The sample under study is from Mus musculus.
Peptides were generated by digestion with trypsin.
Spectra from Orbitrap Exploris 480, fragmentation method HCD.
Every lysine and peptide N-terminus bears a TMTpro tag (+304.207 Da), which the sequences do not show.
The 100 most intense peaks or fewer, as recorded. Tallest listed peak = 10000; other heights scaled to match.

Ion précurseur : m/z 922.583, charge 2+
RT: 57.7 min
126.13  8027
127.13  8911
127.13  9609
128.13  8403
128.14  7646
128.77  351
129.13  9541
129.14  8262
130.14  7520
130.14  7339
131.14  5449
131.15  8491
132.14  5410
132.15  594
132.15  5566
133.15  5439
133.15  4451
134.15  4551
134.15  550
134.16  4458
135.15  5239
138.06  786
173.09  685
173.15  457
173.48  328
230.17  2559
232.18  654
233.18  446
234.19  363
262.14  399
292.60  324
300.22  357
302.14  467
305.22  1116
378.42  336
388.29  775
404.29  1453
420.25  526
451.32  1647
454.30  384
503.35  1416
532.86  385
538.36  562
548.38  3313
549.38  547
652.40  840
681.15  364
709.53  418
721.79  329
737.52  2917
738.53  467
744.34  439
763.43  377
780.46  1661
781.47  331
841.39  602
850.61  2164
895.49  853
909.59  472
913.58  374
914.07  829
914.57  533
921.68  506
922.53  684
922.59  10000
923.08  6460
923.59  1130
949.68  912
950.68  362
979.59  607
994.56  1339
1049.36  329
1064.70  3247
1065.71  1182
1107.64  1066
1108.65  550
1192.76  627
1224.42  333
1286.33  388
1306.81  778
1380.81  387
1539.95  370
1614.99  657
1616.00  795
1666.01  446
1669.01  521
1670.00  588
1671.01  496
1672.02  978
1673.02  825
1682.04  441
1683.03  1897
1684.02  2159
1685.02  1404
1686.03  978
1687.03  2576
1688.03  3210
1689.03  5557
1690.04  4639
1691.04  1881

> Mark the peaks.
reporter ion = 126.13, reporter ion = 127.13, reporter ion = 127.13, reporter ion = 128.13, reporter ion = 128.14, reporter ion = 129.13, reporter ion = 129.14, reporter ion = 130.14, reporter ion = 130.14, reporter ion = 131.14, reporter ion = 131.15, reporter ion = 132.14, reporter ion = 132.15, reporter ion = 132.15, reporter ion = 133.15, reporter ion = 133.15, reporter ion = 134.15, reporter ion = 134.15, reporter ion = 134.16, reporter ion = 135.15, cleaved tag = 305.22, y1 = 451.32, b4++ = 532.86, y2 = 538.36, y3 = 652.40, a1 = 709.53, b1 = 737.52, b1 iso1 = 738.53, y4-NH3 = 763.43, y4 = 780.46, y4 iso1 = 781.47, b2 = 850.61, y5 = 895.49, precursor-H2O++ = 913.58, precursor-NH3++ = 914.07, precursor-NH3++ iso1 = 914.57, b3 = 949.68, b3 iso1 = 950.68, y6 = 994.56, b4 = 1064.70, b4 iso1 = 1065.71, y7 = 1107.64, y7 iso1 = 1108.65, b5 = 1192.76, b6 = 1306.81

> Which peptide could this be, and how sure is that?
#1 KIVDQNSK [99%]

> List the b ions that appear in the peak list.
b1, b2, b3, b4, b5 and b6.

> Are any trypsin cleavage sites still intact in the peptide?
n = 1; after K1.

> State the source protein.
Carboxypeptidase E (Cpe, Q00493), residues 217 to 224.